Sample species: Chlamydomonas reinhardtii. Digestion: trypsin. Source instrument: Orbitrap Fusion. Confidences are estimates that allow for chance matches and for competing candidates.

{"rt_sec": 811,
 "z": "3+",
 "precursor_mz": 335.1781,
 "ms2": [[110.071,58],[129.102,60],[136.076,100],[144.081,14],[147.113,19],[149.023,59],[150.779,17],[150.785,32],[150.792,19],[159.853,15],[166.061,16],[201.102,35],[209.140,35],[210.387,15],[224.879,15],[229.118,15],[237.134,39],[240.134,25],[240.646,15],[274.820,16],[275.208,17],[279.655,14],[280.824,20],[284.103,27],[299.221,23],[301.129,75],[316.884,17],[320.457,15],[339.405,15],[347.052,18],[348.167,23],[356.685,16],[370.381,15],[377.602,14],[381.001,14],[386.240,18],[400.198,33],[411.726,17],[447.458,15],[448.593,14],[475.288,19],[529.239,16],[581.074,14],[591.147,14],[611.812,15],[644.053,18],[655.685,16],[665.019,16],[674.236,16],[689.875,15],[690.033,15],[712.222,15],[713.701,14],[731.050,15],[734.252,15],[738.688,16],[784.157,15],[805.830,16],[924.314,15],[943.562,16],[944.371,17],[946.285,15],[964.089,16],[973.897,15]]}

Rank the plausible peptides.
1. YHVEAEKK | 99%

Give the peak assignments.
y1 147.113 | y2 275.208 | y4 475.288 | y7^3 280.824 | b2 301.129 | b3 400.198 | b4 529.239 | y1-18 129.102 | y3-18 386.240 | y7-18^2 411.726 | imm(H) 110.071 | imm(Y) 136.076